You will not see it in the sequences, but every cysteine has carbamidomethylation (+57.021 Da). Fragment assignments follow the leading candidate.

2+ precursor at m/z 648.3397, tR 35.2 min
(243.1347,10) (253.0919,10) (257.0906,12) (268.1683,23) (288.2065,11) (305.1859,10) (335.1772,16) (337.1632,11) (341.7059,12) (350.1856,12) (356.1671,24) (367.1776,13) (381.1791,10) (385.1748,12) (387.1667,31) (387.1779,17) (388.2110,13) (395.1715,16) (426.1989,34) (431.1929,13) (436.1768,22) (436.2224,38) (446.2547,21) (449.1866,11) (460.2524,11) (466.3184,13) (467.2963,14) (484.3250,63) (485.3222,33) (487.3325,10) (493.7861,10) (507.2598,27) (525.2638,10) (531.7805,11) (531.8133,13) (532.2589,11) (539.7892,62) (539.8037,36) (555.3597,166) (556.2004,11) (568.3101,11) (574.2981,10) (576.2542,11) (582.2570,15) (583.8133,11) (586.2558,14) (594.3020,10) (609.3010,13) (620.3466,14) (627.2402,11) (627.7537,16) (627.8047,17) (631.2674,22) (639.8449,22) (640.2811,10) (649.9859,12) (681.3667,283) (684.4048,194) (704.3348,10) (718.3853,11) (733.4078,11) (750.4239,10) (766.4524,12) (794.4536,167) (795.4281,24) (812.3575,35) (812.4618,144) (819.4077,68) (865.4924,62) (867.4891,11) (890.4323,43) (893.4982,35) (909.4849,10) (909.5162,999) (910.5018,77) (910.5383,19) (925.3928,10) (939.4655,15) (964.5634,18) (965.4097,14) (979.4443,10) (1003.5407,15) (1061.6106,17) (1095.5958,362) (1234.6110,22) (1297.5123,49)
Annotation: 288.2065 [y2 +LR] | 484.3250 [y4 +PV] | 555.3597 [y5 +A] | 684.4048 [y6 +E] | 812.4618 [y7 +Q] | 909.5162 [y8 +P] | 1095.5958 [y9 +W] | 387.1667 [b3 +AEW] | 812.3575 [b7] | 467.2963 [y4-NH3] | 794.4536 [y7-H2O] | 446.2547 [y8-H2O(2+)] | 539.7892 [y9-NH3(2+)] | 268.1683 [APV internal] | 426.1989 [PQEA internal]
Best match: AEWPQEAPVLR
Confidence in the match: 99%
Modified residues: none; Chemical formula: C59H90N16O17; Error: -1.6 ppm; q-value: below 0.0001; Species: Caulobacter vibrioides; Neutral mass: 1294.665 Da; Residues whose order the peaks leave open: A1-E2, P8-V9, L10-R11

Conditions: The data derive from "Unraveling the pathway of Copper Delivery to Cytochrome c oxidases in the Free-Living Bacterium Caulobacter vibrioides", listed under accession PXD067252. The sample derives from Caulobacter vibrioides NA1000. The study examines how Caulobacter vibrioides delivers copper to its aa3-type and cbb3-type cytochrome c oxidases, including the roles of the FixI ATPase, the PccA chaperone, CtaG and the outer membrane receptor TccA. Label-free proteomics compared whole-cell proteomes of wild type and Cu-trafficking or oxidase mutants, and of cells grown aerobically or microaerobically in PYE medium. The sample: strain: NA1000; material: whole cells. Digestion enzyme: trypsin. Spectrometer: timsTOF Pro.